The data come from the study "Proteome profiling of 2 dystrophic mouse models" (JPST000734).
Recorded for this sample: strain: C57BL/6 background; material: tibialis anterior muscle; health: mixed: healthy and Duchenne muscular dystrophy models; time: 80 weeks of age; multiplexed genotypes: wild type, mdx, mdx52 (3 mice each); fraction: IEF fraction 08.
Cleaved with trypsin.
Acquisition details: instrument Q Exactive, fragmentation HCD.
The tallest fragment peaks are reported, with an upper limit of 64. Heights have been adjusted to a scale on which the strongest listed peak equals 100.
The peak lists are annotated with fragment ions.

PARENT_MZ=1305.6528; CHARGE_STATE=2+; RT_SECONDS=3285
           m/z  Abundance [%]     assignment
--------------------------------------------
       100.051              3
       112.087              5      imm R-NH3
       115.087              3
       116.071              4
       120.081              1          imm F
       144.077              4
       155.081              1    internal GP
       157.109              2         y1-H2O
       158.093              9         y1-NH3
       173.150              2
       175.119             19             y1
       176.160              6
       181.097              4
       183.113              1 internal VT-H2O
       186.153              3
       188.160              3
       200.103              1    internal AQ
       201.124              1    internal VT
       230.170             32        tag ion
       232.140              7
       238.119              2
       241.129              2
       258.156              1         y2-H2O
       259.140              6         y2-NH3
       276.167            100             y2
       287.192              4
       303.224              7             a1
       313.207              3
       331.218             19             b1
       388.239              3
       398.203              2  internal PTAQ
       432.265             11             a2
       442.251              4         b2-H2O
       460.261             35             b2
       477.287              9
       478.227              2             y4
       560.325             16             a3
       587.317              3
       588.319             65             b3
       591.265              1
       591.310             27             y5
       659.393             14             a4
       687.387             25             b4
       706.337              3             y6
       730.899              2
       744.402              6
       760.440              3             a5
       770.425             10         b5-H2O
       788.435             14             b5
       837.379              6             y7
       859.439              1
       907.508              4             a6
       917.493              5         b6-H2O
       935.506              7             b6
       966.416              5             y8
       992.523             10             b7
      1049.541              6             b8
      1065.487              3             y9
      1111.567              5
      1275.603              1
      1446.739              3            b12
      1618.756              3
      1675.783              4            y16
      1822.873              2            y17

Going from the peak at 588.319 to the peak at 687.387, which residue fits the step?
With a residue mass of 99.068, valine (V) matches the gap of 99.068.

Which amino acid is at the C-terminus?
Arginine (R)

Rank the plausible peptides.
(+229.16)-TEQVTFGGPTAQVVEMDLSDTR
Confidence: near certain, 99%

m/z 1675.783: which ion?
The signal at m/z 1675.783 corresponds to y16, namely the last 16 residues (GGPTAQVVEMDLSDTR), charge 1+.

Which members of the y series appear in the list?
y1, y2, y4, y5, y6, y7, y8, y9, y16 and y17.